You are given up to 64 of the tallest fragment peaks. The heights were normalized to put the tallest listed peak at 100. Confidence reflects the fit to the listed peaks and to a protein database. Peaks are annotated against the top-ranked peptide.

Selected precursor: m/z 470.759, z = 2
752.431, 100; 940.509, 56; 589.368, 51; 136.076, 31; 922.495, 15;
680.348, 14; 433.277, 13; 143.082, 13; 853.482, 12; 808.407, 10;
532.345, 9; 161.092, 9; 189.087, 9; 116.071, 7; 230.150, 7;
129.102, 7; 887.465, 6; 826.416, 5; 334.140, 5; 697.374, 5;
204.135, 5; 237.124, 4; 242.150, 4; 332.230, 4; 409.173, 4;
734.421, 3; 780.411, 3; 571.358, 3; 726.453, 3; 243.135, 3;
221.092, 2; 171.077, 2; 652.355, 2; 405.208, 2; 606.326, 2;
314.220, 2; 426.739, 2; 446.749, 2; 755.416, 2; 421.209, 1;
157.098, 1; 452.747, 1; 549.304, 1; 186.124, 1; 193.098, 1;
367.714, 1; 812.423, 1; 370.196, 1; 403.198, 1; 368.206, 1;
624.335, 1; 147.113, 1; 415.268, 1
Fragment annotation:
147.113	y1
204.135	y2
332.230	y3
433.277	y4
532.345	y5
589.368	y6
752.431	y7
853.482	y8
189.087	b2
409.173	b4
129.102	y1-H2O
186.124	y2-H2O
314.220	y3-H2O
415.268	y4-H2O
571.358	y6-H2O
734.421	y7-H2O
367.714	y7-H2O++
368.206	y7-NH3++
171.077	b2-H2O
334.140	b3-H2O
161.092	a2
940.509	precursor
157.098	int(GV)
193.098	int(YG-CO)
221.092	int(YG)
230.150	int(TK)
421.209	int(TYGV)
136.076	imm. Y
Putative peptide: STYGVTKGK
Conf.: 99%
PTMs: none; Molecular formula: C41H69N11O14; Monoisotopic mass: 939.5025 Da; Intensity explained: 76%; Backbone bonds with an ion: 8 of 8; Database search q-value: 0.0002; From protein: Heterogeneous nuclear ribonucleoprotein U-like protein 2 (HNRNPUL2, Q1KMD3); Position in protein: 283-291; Taxon: Homo sapiens; Observed mass: 939.503 Da; Order taken from the database: none

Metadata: Organism: Homo sapiens. Conditions of this sample: material: primary tumor tissue (colon); clinical group: gastrointestinal stromal tumor; extract: HLA class I peptides (W6/32 immunoprecipitation). The peptides were not produced by a protease digestion step. Run on Orbitrap Ascend.